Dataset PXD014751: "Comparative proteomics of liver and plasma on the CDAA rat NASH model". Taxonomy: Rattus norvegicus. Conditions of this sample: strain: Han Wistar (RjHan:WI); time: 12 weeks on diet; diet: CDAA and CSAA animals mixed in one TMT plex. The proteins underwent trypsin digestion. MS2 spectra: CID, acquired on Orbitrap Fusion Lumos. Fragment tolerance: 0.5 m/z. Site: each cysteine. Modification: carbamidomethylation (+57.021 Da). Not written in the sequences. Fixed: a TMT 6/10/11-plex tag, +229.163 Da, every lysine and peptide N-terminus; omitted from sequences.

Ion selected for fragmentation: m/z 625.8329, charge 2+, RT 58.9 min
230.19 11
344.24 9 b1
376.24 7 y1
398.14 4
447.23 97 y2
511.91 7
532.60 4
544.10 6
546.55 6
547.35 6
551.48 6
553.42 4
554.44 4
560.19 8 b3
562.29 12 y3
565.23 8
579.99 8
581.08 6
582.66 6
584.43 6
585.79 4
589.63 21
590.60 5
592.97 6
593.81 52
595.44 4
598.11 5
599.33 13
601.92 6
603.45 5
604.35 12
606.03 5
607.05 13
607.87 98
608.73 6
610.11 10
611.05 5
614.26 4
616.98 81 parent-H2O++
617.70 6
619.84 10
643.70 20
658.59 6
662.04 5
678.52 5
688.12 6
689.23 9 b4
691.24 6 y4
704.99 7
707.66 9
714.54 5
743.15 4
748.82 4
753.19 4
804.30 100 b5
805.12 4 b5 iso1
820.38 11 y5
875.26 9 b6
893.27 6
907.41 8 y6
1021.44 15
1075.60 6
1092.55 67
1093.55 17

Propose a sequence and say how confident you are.
NSEEDAK, probability 99%

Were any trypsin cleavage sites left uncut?
Missed sites: 0.

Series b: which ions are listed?
b1, b3, b4, b5 and b6.

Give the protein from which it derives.
Nucleolin (Ncl, P13383), residues 621 to 627; the same sequence is also encoded elsewhere (other genes: 2).